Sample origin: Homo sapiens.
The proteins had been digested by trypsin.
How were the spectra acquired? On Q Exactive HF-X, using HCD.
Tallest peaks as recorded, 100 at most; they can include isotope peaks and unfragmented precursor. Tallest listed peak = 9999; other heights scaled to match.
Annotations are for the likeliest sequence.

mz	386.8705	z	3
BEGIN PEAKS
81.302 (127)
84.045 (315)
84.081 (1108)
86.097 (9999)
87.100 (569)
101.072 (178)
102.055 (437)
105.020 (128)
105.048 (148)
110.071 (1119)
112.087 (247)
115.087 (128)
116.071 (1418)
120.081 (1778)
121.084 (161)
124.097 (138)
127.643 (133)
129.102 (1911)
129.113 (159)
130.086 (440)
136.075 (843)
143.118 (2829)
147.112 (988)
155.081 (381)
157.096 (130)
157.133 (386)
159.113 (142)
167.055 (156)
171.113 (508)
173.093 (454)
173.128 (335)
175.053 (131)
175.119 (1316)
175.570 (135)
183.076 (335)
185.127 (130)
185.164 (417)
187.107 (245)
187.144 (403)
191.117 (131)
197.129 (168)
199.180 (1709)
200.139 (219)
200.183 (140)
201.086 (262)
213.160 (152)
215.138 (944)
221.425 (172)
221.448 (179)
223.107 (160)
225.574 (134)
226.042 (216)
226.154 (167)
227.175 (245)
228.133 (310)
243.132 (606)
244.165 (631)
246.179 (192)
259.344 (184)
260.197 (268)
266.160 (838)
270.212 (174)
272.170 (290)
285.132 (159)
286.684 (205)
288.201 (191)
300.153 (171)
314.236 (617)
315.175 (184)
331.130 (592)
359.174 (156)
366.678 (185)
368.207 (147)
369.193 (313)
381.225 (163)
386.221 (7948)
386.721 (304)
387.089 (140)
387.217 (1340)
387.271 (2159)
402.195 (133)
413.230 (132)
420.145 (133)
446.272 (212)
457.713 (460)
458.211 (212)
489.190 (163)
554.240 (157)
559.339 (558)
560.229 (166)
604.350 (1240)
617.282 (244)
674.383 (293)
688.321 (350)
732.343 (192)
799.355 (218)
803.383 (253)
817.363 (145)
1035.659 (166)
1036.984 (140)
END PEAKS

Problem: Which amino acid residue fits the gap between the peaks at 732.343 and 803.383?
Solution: Peak-to-peak difference 71.040; matches alanine (A), residue mass 71.037.

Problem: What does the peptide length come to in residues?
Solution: 10 residues long.

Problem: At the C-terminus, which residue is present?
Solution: Proline (P)

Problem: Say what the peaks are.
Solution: 116.07 y_1+ | 244.17 y_2+ | 381.23 y_3+ | 191.12 y_3++ | 315.18 y_5++ | 732.34 y_6+ | 366.68 y_6++ | 803.38 y_7+ | 402.20 y_7++ | 227.18 b_2+ | 226.15 y_2-H2O+ | 457.71 y_8-H2O++ | 199.18 a_2+ | 413.23 int(FHK) | 489.19 int(CTFH) | 84.05 imm. E-H2O | 84.08 imm. K-NH3 | 86.10 imm. L/I | 102.06 imm. E | 110.07 imm. H | 120.08 imm. F | 87.10 imm. L/I isotope | 121.08 imm. F isotope | 200.18 a_2+ isotope | 458.21 y_8-H2O++ isotope

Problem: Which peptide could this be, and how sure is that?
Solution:
- LLEACTFHKP	99%

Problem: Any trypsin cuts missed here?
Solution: No missed sites.